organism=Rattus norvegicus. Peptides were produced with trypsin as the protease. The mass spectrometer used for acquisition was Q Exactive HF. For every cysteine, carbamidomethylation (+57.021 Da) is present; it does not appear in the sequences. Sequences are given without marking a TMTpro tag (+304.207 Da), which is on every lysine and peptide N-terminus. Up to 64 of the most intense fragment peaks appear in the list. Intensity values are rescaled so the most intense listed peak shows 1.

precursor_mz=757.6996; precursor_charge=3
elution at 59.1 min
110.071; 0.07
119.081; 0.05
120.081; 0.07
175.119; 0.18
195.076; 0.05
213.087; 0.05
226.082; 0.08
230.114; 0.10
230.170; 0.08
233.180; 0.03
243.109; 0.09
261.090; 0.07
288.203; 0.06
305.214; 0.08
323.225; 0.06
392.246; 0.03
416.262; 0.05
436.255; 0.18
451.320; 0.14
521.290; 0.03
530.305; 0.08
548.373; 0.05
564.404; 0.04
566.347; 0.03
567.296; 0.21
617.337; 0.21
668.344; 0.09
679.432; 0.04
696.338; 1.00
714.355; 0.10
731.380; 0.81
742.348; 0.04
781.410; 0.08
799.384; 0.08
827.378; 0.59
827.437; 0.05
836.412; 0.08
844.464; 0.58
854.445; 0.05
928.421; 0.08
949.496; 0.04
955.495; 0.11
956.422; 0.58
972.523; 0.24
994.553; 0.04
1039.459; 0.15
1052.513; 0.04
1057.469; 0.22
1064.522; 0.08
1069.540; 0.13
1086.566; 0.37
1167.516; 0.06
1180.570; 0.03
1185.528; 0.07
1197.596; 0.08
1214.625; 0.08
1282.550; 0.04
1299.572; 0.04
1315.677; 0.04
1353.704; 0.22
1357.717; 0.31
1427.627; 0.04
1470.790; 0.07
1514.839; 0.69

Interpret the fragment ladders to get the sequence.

Given a precursor m/z of 757.6996 and a charge of 3+, the neutral mass equals 2270.077 Da.

y series, C-terminal residue first, counted from water plus a proton (19.018):
y1 175.119: +156.101 = R
y2 288.203: +113.084 = L/I
y3 416.262: +128.059 = Q
y4 530.305: +114.043 = N
y5 617.337: +87.032 = S
y6 731.380: +114.043 = N
y7 844.464: +113.084 = L/I
y8 972.523: +128.059 = Q
y9 1086.566: +114.043 = N
y10 1214.625: +128.059 = Q
y11 1315.677: +101.052 = T
The whole peptide (MH+) lies 955.41 above the last y ion, matching an unread stretch

Reading from the N-terminal end, the b series starts at a proton (1.007):
b1 436.255: +435.248 = M with the terminal +304.21
b2 567.296: +131.041 = M
b3 696.338: +129.042 = E
b4 827.378: +131.040 = M
b5 956.422: +129.044 = E
b6 1057.469: +101.047 = T
b7 1185.528: +128.059 = Q
b8 1299.572: +114.044 = N
b9 1427.627: +128.055 = Q

The matched peptide is MMEMETQNQINSNQLR, calculated mass 2270.078 Da. Caveat: nothing in these steps tells L from I.

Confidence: 99%
Ion assignments: y1 +R (175.119) | y2 +L (288.203) | y3 +Q (416.262) | y4 +N (530.305) | y5 +S (617.337) | y6 +N (731.380) | y7 +I (844.464) | y8 +Q (972.523) | y9 +N (1086.566) | y10 +Q (1214.625) | y11 +T (1315.677) | b1 +M (436.255) | b2 +M (567.296) | b3 +E (696.338) | b4 +M (827.378) | b5 +E (956.422) | b6 +T (1057.469) | b7 +Q (1185.528) | b8 +N (1299.572) | b9 +Q (1427.627) | y6-NH3 (714.355) | y7-NH3 (827.437) | y8-NH3 (955.495) | y9-NH3 (1069.540) | y10-NH3 (1197.596) | b6-H2O (1039.459) | b7-H2O (1167.516) | b8-NH3 (1282.550) | a3 (668.344) | a4 (799.384) | a5 (928.421) | TQ internal (230.114) | QN internal (243.109) | ME internal (261.090) | tag ion (305.214)
Likely interfering peptide: SEWELDK [z=2] - y1 (451.320) | b2 (521.290) | y2 (566.347) | y3 (679.432) | b4 (836.412) | b5 (949.496) | y5 (994.553) | b6 (1064.522)